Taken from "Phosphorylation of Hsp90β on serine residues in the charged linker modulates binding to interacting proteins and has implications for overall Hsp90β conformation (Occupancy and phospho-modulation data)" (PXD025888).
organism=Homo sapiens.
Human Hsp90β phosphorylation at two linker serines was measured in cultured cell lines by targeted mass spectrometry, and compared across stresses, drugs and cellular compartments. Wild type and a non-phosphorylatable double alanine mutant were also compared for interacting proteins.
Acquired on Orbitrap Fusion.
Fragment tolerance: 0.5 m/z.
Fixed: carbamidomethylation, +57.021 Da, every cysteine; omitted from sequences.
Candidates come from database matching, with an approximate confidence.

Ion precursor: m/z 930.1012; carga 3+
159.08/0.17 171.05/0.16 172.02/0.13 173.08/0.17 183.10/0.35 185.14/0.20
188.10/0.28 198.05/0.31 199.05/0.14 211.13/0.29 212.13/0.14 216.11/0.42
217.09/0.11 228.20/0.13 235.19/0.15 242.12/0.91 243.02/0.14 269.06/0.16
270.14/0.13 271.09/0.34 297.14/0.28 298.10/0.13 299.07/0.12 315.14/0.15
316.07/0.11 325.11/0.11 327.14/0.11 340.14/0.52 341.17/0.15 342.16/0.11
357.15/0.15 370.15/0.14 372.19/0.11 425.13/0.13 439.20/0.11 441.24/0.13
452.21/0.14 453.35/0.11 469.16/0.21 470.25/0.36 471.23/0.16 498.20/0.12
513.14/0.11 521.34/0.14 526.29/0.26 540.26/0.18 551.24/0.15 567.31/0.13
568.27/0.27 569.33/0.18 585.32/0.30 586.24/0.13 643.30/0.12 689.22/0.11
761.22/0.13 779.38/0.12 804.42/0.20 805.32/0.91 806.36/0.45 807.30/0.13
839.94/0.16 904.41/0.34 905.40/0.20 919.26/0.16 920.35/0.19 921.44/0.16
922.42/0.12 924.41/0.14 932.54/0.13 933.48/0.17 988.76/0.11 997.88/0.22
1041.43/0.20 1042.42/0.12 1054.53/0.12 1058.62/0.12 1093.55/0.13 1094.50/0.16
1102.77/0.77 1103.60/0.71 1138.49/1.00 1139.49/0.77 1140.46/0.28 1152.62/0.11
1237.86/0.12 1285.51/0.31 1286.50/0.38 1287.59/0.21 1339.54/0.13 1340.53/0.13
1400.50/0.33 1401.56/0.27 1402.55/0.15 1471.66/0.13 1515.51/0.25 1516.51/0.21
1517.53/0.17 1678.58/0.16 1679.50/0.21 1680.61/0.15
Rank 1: NTVGNVPLEWYDDFPHVGYDLDGR(+10.01)
ID confidence: confident
Formula: C120[13C]6H176N28[15N]4O40
Theoretical neutral mass: 2787.2804 Da
Mass error: +0.5 ppm
Source protein: Ribosome biogenesis protein BOP1 (BOP1, Q14137)
Protein's organism: Homo sapiens
Residues the ladder does not order: N1-T2, N5-L8, Y11-D12, G18-D20
Peak assignments: y(1) 185.14, y(2) 242.12, y(3) 357.15, y(4) 470.25, y(7) 805.32, y(8) 904.41, y(9) 1041.43, y(9)²⁺ 521.34, y(10) 1138.49, y(11) 1285.51, y(11)²⁺ 643.30, y(12) 1400.50, y(14)²⁺ 839.94, y(16)²⁺ 997.88, y(21)²⁺ 1237.86, b(2) 216.11, b(3) 315.14, b(4) 372.19, b(9) 924.41, y(3)-NH3 340.14, y(4)-H2O 452.21, b(2)-H2O 198.05, b(3)-H2O 297.14, b(5)-NH3 469.16, a(2) 188.10, b(6)-H2O or y(5)-H2O 567.31, b(6)-NH3 or y(5)-NH3 568.27, b(6) or y(5) 585.32, y(18)²⁺ or b(19)²⁺ 1102.77, imm. W 159.08, y(7) iso1 806.36, y(8) iso1 905.40, y(9) iso1 1042.42, y(10) iso1 1139.49, y(12) iso1 1401.56